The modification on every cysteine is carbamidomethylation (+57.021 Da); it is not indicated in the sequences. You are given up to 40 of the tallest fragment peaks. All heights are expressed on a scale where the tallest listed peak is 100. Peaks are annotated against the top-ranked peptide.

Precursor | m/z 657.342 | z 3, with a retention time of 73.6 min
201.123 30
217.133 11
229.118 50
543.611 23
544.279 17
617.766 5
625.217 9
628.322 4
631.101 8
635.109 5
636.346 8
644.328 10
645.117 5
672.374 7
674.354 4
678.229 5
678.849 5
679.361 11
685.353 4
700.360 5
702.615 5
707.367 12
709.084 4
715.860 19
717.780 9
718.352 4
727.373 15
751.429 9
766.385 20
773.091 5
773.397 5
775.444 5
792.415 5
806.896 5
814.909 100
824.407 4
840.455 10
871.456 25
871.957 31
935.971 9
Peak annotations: y6+ = 679.361; y11++ = 715.860; y12++ = 766.385; y13++ = 814.909; y13+++ = 543.611; y14++ = 871.456; y15++ = 935.971; b2+ = 229.118; a2+ = 201.123; y14++ iso1 = 871.957
Sequence: VELPTCMYR[Dimethyl]LPNVHGR
ID confidence: 35%
Alternatives: anything else, 65%
Neutral mass: 1969.004 Da

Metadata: The sample was taken from Homo sapiens. Protease: trypsin. Fragmentation used: HCD.